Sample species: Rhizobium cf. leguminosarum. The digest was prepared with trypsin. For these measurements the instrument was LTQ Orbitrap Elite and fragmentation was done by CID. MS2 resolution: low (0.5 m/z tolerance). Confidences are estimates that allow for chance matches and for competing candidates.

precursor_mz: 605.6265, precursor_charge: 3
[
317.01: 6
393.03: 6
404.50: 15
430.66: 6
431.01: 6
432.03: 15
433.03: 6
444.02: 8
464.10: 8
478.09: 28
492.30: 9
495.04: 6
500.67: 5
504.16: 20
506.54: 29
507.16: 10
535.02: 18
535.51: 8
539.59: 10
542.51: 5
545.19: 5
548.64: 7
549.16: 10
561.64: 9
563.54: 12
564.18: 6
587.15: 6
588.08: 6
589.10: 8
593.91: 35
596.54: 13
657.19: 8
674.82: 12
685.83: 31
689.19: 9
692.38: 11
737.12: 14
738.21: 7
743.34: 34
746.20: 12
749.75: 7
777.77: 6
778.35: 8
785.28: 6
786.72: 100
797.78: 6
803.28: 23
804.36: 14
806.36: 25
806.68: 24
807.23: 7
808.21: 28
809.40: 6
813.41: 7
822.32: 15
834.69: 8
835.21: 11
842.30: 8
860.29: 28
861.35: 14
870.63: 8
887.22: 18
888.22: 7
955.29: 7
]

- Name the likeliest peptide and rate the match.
  - DGGHDGVVAFGGGSGLDLGK, almost certain

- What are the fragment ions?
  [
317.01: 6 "y3"
393.03: 6 "none"
404.50: 15 "b9++"
430.66: 6 "y10++"
431.01: 6 "none"
432.03: 15 "y4"
433.03: 6 "y4 isotope"
444.02: 8 "none"
464.10: 8 "b5-H2O"
478.09: 28 "b10++"
492.30: 9 "none"
495.04: 6 "none"
500.67: 5 "none"
504.16: 20 "y11++"
506.54: 29 "b11++"
507.16: 10 "none"
535.02: 18 "b12++"
535.51: 8 "none"
539.59: 10 "y12++"
542.51: 5 "none"
545.19: 5 "y5"
548.64: 7 "none"
549.16: 10 "none"
561.64: 9 "none"
563.54: 12 "b13++"
564.18: 6 "none"
587.15: 6 "none"
588.08: 6 "none"
589.10: 8 "y13++"
593.91: 35 "none"
596.54: 13 "none"
657.19: 8 "none"
674.82: 12 "none"
685.83: 31 "none"
689.19: 9 "y7"
692.38: 11 "b16++"
737.12: 14 "b8"
738.21: 7 "b8 isotope"
743.34: 34 "none"
746.20: 12 "y8"
749.75: 7 "b17++"
777.77: 6 "none"
778.35: 8 "none"
785.28: 6 "y9-H2O"
786.72: 100 "none"
797.78: 6 "none"
803.28: 23 "y9"
804.36: 14 "y9 isotope"
806.36: 25 "b18++"
806.68: 24 "none"
807.23: 7 "none"
808.21: 28 "b9"
809.40: 6 "b9 isotope"
813.41: 7 "none"
822.32: 15 "y18++"
834.69: 8 "none"
835.21: 11 "b19++"
842.30: 8 "none"
860.29: 28 "y10"
861.35: 14 "y10 isotope"
870.63: 8 "none"
887.22: 18 "none"
888.22: 7 "none"
955.29: 7 "b10"
]

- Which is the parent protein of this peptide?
  Alcohol dehydrogenase 2 (GGE16_003379, A0AAE2MLH4, Rhizobium leguminosarum), residues 90 to 109 (not unique: other genes encoding it, 17).

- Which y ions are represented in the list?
  y3, y4, y5, y7, y8, y9, y10, y11, y12, y13 and y18.

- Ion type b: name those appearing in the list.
  b8, b9, b10, b11, b12, b13, b16, b17, b18 and b19.

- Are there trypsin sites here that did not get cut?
  No.